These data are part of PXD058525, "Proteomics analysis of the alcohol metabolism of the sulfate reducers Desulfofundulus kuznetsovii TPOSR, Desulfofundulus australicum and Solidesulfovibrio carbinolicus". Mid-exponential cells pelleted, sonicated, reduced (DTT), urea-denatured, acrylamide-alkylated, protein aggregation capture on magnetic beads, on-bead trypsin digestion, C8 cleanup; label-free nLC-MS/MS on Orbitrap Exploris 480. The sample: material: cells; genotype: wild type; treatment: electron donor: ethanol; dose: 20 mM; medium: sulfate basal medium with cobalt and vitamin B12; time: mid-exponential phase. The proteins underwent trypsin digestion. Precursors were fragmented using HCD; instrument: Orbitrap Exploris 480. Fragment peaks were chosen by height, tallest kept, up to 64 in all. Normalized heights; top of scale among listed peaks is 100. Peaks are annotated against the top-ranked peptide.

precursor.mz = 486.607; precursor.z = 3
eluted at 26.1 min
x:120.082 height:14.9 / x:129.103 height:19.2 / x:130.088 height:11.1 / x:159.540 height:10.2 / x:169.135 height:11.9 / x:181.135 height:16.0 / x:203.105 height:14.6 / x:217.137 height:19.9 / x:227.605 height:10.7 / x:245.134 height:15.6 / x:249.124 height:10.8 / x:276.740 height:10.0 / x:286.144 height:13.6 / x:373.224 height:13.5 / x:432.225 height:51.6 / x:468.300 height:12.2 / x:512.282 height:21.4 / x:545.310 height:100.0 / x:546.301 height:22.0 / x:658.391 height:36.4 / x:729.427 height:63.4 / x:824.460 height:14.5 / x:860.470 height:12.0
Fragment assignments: [(432.225, "y4"), (545.310, "y5"), (658.391, "y6"), (203.105, "b2"), (512.282, "y11-H2O++"), (286.144, "b3-H2O")]
Sequence: TTTIPAGGTILDAAR (90%)
Modified residues: none
Formula: C62H108N18O22
Calculated monoisotopic mass: 1456.7886 Da
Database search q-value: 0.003
Observed mass: 1456.799 Da